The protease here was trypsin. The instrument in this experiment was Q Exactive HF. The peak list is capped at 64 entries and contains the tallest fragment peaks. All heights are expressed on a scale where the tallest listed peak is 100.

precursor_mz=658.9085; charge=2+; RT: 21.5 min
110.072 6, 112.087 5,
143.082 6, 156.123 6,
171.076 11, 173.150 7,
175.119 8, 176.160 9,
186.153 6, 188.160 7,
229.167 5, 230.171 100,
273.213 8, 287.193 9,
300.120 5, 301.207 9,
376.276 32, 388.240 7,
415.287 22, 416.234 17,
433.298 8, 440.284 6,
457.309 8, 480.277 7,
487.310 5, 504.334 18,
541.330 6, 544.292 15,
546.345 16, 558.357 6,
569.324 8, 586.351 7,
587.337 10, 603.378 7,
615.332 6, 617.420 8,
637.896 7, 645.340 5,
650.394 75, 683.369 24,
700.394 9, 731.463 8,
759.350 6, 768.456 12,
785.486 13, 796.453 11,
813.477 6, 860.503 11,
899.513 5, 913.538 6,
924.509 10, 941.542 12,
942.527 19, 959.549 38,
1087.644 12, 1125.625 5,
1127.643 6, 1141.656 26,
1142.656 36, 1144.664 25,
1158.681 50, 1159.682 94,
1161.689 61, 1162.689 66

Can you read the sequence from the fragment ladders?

A neutral mass of 1315.802 Da follows from the precursor at m/z 658.9085 with charge 2+.

y ions read from the C-terminal end; the starting point is water plus a proton (19.018):
y1 376.276: +357.258 = K(+229.16)
y2 504.334: +128.058 = Q
y3 617.420: +113.086 = L/I
y4 731.463: +114.043 = N
y5 860.503: +129.040 = E
What is left from the last y ion to MH+: 456.31 = a gap, perhaps A + R, or L/I + N, or Q + V, after taking off the terminal +229.16

b series, N-terminal end first, starting from the mass of a proton (1.007):
b1 301.207: +300.200 = A with the terminal +229.16
b2 457.309: +156.102 = R
b3 586.351: +129.042 = E
b4 700.394: +114.043 = N
b5 813.477: +113.083 = L/I
b6 941.542: +128.065 = Q
MH+ - H2O - last b ion: 357.26 = K(+229.16)

The matched peptide reads (tmt)-ARENIQK(tmt) and has a calculated mass of 1315.798 Da. Note that the steps do not separate L from I.

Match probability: 0.99
Annotated peaks: {"y1": 376.276, "y2": 504.334, "y3": 617.420, "y4": 731.463, "y5": 860.503, "b1": 301.207, "b2": 457.309, "b3": 586.351, "b4": 700.394, "b5": 813.477, "b6": 941.542, "y2-NH3": 487.310, "b2-NH3": 440.284, "b3-NH3": 569.324, "b4-NH3": 683.369, "b5-NH3": 796.453, "b6-NH3": 924.509, "a1": 273.213, "a3": 558.357, "a5": 785.486, "a6": 913.538, "precursor-NH3^2": 650.394, "R-NH3 immonium": 112.087, "intact tag": 230.171}